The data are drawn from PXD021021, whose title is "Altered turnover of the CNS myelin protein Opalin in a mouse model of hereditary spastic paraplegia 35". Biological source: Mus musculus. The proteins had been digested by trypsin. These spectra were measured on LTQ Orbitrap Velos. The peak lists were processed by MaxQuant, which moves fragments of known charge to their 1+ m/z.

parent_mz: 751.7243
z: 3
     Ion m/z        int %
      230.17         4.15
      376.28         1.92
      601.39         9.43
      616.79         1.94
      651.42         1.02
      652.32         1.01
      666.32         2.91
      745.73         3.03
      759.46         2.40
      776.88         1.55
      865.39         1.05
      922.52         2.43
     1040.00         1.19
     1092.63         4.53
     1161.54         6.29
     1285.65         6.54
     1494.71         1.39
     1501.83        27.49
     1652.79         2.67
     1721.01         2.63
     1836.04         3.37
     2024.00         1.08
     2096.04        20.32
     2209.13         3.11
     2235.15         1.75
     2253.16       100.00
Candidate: [+42.0106]-MEDDRK[+229.1629]DAVYGTPQK[+229.1629] - firm
Molecular formula: C91[13C]8H159N23[15N]2O32S
Calculated mass: 2252.1513 Da
Precursor error: -0.1 ppm
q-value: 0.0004
Measured neutral mass: 2252.151 Da
Fragment assignments:
230.17: intact tag
376.28: y1
601.39: y3
616.79: b8(2+)
666.32: b9(2+)
745.73: precursor-18(3+)
759.46: y5
922.52: y6
1092.63: y8
1161.54: b7
1494.71: b10
1652.79: b12
1721.01: y11
1836.04: y12
2253.16: precursor